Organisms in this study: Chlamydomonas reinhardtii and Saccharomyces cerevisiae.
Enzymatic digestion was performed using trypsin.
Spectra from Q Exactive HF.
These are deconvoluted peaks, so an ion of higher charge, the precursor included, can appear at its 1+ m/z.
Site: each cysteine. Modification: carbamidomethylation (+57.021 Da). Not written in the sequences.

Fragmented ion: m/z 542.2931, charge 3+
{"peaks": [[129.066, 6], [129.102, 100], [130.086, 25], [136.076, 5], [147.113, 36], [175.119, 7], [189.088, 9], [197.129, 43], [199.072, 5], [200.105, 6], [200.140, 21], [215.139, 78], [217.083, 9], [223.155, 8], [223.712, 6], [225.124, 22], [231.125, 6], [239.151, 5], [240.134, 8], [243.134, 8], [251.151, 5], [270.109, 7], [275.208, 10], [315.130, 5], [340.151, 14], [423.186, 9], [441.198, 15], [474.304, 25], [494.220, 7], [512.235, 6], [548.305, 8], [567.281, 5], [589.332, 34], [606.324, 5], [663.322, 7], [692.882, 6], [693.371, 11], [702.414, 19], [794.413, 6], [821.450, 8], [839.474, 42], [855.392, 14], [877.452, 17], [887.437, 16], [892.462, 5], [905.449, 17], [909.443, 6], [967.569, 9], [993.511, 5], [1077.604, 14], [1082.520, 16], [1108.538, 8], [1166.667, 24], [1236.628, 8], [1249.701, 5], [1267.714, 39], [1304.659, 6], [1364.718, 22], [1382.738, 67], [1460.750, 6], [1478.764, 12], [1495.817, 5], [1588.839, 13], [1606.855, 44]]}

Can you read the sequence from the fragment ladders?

The precursor has m/z 542.2931 and charge 3+, which gives a neutral mass of 1623.857 Da.

y ions in order from the C-terminus, measured from water plus a proton (19.018):
y1 147.113: +128.095 = K
y2 275.208: +128.095 = K
y ion 474.304: +199.096 = a gap consistent with A + Q
y ion 589.332: +115.028 = D
y ion 702.414: +113.082 = L/I
y ion 839.474: +137.060 = H
y ion 967.569: +128.095 = K
y ion 1166.667: +199.098 = a gap consistent with A + Q
y ion 1267.714: +101.047 = T
y ion 1382.738: +115.024 = D
y ion 1495.817: +113.079 = L/I
Intact peptide (MH+) less the final y ion: 129.05 = E

We read the b series from the N-terminus, starting from a proton (1.007):
b2 243.134: +242.127 = a gap consistent with E + L/I, or K + N
b ion 1478.764: +1235.630 = unidentified residues
What is left from the last b ion to MH+ less water: 128.09 = K

The steps fix ELDT[199.098 Da]KHLD[199.096 Da]KK, where a mass stands for residues that they leave open. Read L as L or I.

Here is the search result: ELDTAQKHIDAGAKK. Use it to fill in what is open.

199.098 = AQ (calculated 199.096)
199.096 = AGA (calculated 199.096)
Its calculated mass is 1623.858 Da, and the precursor gives 1623.857.

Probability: 99%
Identified fragments: [(129.102, "y1-H2O"), (215.139, "a2"), (1382.738, "y13"), (839.474, "y8"), (1267.714, "y12"), (147.113, "y1"), (589.332, "y6"), (130.086, "y1-NH3"), (474.304, "y5"), (1166.667, "y11"), (1364.718, "y13-H2O"), (225.124, "b2-H2O"), (200.140, "int(AK)"), (702.414, "y7"), (905.449, "b8-H2O"), (441.198, "b4-H2O"), (340.151, "b3-H2O"), (1478.764, "b14"), (275.208, "y2"), (967.569, "y9"), (217.083, "int(DT)"), (189.088, "int(DT-CO)"), (223.155, "int(HI-CO)"), (243.134, "b2"), (129.066, "int(AG)"), (200.105, "int(AQ)"), (1460.750, "b14-H2O"), (512.235, "b5-H2O"), (199.072, "int(DT-H2O)"), (1495.817, "y14"), (251.151, "int(HI)"), (315.130, "int(DAGA)"), (567.281, "b10-H2O 2+"), (1249.701, "y12-H2O")]